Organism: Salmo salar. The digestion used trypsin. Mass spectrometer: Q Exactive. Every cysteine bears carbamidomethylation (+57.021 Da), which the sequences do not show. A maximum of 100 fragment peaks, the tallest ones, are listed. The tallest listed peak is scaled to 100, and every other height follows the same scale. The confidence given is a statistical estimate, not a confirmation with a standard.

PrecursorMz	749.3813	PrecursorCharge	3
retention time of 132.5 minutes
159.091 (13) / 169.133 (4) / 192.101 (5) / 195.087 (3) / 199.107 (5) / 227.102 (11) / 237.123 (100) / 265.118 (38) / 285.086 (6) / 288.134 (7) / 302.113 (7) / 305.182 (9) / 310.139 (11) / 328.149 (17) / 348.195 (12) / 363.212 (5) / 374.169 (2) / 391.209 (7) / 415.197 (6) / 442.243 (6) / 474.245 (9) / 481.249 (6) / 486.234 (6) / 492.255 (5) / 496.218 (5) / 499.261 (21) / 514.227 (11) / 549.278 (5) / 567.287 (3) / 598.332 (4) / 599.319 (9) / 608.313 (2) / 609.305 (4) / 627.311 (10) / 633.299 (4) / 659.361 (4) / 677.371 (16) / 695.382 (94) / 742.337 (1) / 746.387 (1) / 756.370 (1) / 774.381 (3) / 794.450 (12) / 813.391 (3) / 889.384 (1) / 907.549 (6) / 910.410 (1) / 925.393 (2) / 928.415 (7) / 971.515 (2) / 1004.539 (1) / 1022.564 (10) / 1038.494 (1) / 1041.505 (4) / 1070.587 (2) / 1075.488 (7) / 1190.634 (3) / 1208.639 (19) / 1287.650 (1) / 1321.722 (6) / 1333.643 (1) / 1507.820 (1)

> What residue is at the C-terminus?
K = lysine.

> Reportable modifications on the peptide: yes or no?
No.

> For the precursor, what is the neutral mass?
From (m/z − 1.00728) × 3 we get 2245.122 Da.

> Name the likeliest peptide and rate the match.
TYFPETWIWDLVPVGHTGK
Confidence in the match: very strong

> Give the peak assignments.
159.091 (immonium W), 195.087 (int(GH)), 199.107 (int(PE-CO)), 227.102 (int(PE)), 237.123 (a2), 265.118 (b2), 288.134 (int(TW)), 302.113 (int(WD)), 305.182 (y3), 310.139 (int(PET-H2O)), 328.149 (int(PET)), 348.195 (y7²⁺), 374.169 (int(FPE)), 391.209 (int(PVGH)), 415.197 (int(IWD)), 442.243 (y4), 481.249 (y5-H2O), 492.255 (int(PVGHT)), 499.261 (y5), 514.227 (int(PETW)), 549.278 (int(PVGHTG)), 598.332 (y6), 627.311 (int(PETWI)), 677.371 (y7-H2O), 695.382 (y7), 794.450 (y8), 813.391 (int(PETWIW)), 907.549 (y9), 1004.539 (y10-H2O), 1022.564 (y10), 1038.494 (b8), 1041.505 (b18-H2O²⁺), 1190.634 (y11-H2O), 1208.639 (y11), 1321.722 (y12), 1507.820 (y13)

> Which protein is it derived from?
Alpha-2-macroglobulin isoform X1 (LOC106612540, A0ABM3FAX4), residues 773 to 791; it is shared, with other genes numbering 1.

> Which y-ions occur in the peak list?
y3, y4, y5, y6, y7, y8, y9, y10, y11, y12 and y13.

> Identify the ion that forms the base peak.
m/z 237.123: a2, the first 2 residues (TY), charge 1+, minus CO.